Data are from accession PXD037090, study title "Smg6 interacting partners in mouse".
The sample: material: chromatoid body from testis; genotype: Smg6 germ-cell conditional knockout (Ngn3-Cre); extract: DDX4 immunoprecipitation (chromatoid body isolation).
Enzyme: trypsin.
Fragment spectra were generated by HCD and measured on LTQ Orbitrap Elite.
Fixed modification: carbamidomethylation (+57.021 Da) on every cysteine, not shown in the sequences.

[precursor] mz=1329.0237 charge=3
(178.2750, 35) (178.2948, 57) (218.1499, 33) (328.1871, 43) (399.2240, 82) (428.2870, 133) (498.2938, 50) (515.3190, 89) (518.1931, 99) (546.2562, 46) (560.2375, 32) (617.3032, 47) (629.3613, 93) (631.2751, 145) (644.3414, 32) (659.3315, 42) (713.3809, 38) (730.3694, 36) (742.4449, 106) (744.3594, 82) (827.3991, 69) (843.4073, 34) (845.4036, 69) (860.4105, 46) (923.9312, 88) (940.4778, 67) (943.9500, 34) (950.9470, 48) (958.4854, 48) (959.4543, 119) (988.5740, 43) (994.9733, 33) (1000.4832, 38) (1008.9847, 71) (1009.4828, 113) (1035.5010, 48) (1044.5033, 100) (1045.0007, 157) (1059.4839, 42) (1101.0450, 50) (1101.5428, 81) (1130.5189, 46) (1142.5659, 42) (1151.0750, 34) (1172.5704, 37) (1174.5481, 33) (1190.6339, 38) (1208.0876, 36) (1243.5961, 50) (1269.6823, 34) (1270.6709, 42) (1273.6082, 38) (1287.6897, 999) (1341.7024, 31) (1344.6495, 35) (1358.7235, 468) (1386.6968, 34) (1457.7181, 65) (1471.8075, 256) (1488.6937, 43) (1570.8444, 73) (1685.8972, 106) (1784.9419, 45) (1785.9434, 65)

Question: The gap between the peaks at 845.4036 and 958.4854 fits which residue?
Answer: The gap comes to 113.0818. The residue that fits is leucine or isoleucine (L/I), residue mass 113.0841.

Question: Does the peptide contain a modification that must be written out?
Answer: No modification to report.

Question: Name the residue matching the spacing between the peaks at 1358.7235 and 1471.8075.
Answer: A difference of 113.0840 is observed; it matches leucine or isoleucine (L/I), residue mass 113.0841.

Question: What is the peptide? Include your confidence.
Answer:
  AMEDAILTLCEQLKDDAVALVDVIAPSDFVLNSPIAK - very strong

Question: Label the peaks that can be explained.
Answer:
218.15 → y(2)
428.29 → y(4)
515.32 → y(5)
629.36 → y(6)
742.44 → y(7)
988.57 → y(9)
1190.63 → y(11)
1287.69 → y(12)
644.34 → y(12)^2
1358.72 → y(13)
1471.81 → y(14)
1685.90 → y(16)
1570.84 → y(29)^2
518.19 → b(5)
631.28 → b(6)
744.36 → b(7)
845.40 → b(8)
958.49 → b(9)
1488.69 → b(13)
923.93 → b(16)^2
959.45 → b(17)^2
1008.98 → b(18)^2
1044.50 → b(19)^2
1101.05 → b(20)^2
1208.09 → b(22)^2
498.29 → y(5)-NH3
1269.68 → y(12)-H2O
1270.67 → y(12)-NH3
1341.70 → y(13)-NH3
827.40 → b(8)-H2O
940.48 → b(9)-H2O
950.95 → b(17)-NH3^2
1000.48 → b(18)-NH3^2
1035.50 → b(19)-H2O^2
328.19 → LVD internal
399.22 → ALVD internal
546.26 → PSDFV internal
1009.48 → b(18)^2 M+1
1045.00 → b(19)^2 M+1
1101.54 → b(20)^2 M+1

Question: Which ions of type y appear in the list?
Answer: y2, y4, y5, y6, y7, y9, y11, y12, y13, y14, y16 and y29.

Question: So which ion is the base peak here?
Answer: For m/z 1287.6897, the assignment is y(12): the last 12 residues (PSDFVLNSPIAK), charge 1+.